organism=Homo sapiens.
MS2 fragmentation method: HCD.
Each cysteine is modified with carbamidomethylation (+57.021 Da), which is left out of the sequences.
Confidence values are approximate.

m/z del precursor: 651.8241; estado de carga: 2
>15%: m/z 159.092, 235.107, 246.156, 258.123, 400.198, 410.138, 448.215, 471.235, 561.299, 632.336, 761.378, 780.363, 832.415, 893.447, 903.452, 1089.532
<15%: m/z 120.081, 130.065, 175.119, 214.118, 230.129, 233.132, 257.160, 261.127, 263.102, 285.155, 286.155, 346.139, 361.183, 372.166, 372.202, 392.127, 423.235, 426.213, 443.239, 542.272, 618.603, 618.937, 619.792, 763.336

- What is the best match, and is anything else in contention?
  GGVWAAEAISDAR (0.99)

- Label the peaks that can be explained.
  * 832.415 = y8
* 159.092 = immonium W
* 903.452 = y9
* 246.156 = y2
* 761.378 = y7
* 632.336 = y6
* 1089.532 = y10
* 561.299 = y5
* 448.215 = y4
* 471.235 = b5
* 400.198 = b4
* 258.123 = internal WA
* 175.119 = y1
* 443.239 = a5
* 230.129 = internal WA-CO
* 214.118 = b3
* 542.272 = b6
* 372.202 = a4
* 361.183 = y3
* 286.155 = internal VW